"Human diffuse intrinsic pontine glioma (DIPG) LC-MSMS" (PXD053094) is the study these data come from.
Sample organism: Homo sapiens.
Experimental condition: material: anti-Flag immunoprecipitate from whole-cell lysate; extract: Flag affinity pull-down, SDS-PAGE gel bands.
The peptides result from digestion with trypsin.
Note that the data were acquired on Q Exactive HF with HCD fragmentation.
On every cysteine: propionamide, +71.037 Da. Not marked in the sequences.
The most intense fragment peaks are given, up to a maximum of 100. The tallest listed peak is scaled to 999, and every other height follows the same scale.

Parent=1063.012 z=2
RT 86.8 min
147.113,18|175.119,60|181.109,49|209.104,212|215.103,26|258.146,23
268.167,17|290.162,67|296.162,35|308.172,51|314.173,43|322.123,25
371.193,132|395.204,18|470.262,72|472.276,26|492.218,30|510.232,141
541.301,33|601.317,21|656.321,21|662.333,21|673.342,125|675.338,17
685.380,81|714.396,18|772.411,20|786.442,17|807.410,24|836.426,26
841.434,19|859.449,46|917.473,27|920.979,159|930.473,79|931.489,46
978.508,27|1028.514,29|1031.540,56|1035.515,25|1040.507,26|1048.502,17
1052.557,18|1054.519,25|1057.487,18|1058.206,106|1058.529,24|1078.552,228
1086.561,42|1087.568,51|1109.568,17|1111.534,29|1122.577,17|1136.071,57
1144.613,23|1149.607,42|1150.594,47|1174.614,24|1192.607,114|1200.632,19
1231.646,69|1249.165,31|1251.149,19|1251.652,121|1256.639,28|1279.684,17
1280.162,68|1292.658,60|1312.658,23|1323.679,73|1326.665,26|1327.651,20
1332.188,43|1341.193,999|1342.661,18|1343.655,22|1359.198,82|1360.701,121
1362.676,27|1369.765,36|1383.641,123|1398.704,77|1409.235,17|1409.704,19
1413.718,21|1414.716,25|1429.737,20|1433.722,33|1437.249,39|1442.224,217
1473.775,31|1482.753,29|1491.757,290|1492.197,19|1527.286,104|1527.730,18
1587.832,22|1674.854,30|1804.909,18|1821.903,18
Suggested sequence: FCESNIESLNMELQQLR
Probability correct: 90%
Elemental formula: C89H145N25O31S2
Matched intensity: 8%
Bonds covered: 10 of 16
Organism: Homo sapiens
Order taken from the database: F1-C2, N10-M11, E12-L16
Identified fragments: 175.12 -> y1 | 322.12 -> b2 | 786.44 -> y6 | 1031.54 -> y8 | 1144.61 -> y9 | 1231.65 -> y10 | 1342.66 -> y11-H2O | 1343.66 -> y11-NH3 | 1360.70 -> y11 | 1473.78 -> y12 | 1587.83 -> y13 | 1674.85 -> y14